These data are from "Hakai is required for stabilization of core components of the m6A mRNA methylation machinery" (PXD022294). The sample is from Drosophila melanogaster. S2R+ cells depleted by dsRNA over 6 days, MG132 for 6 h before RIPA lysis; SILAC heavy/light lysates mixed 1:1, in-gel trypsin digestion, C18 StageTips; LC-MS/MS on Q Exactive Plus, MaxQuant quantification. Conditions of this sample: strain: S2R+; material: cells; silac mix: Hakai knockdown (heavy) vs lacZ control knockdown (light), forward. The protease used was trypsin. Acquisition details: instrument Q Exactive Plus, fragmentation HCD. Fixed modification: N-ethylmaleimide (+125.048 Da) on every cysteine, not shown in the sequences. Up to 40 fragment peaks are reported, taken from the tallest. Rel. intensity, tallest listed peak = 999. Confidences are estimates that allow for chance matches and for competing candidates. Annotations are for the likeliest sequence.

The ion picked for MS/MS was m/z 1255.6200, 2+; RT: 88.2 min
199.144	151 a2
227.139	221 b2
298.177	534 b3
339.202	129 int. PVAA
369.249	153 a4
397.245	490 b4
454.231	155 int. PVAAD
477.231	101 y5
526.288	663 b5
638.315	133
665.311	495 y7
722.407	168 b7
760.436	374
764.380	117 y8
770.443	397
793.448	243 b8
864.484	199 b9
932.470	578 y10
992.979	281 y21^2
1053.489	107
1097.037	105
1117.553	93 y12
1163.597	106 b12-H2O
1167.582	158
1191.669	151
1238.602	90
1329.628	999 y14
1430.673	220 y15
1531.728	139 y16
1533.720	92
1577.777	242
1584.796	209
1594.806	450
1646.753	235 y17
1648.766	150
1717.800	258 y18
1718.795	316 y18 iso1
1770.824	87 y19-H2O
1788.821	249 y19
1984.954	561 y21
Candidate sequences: {"[Delta:H(2)C(2)]-TVAVEPVAADTTPDNAPAVSTEGSGK": "probable"}
Modifications: an acetaldehyde adduct on the N-terminus; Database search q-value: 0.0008; Organism: Drosophila melanogaster; Measured neutral mass: 2509.225 Da; Residues whose order the peaks leave open: T1-V2, P6-V7, P13-D14, N15-A16, P17-A18, S20-T21, E22-K26